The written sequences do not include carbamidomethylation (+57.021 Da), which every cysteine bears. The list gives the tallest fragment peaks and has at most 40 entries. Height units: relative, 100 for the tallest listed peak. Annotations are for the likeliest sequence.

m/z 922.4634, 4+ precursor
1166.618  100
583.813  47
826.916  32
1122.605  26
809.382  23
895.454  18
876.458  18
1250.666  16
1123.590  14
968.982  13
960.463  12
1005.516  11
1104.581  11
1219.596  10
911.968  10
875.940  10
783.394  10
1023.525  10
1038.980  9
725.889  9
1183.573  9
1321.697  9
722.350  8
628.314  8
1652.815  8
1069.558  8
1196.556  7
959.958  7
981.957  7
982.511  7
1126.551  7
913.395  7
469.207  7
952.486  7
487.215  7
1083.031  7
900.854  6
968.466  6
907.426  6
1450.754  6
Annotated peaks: 1069.558 is y9, 1166.618 is y10, 583.813 is y10^2+, 1450.754 is y13, 725.889 is y13^2+, 783.394 is y14^2+, 1652.815 is y15, 826.916 is y15^2+, 876.458 is y16^2+, 911.968 is y17^2+, 968.982 is y18^2+, 1083.031 is y20^2+, 722.350 is y20^3+, 1126.551 is y21^2+, 1183.573 is y22^2+, 952.486 is b8, 1023.525 is b9, 1122.605 is b10, 1250.666 is b11, 1321.697 is b12, 875.940 is b16^2+, 968.466 is b18^2+, 960.463 is y18-NH3^2+, 1005.516 is b9-H2O, 1104.581 is b10-H2O, 959.958 is b18-NH3^2+
Peptide: ELLNMLHTAVQANSNNNAVSN[Deamidated]GQVPSSQELQHLK
Estimated probability: 90%
Modifications: deamidation on N21 | Explained intensity: 75% | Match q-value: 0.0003 | Source protein: m7GpppN-mRNA hydrolase (DCP2, P53550) | Taxon: Saccharomyces cerevisiae | Order not fixed by the main ion series: E1-T8, G22-V24, S26-K34

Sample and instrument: organism=Saccharomyces cerevisiae. Conditions of this sample: treatment: anti-FLAG pull-down (bait Xrn1-FLAG); extract: SDS-PAGE in-gel tryptic digest. Peptides were generated by digestion with trypsin. Instrument used: Q Exactive. Fragmentation used: HCD.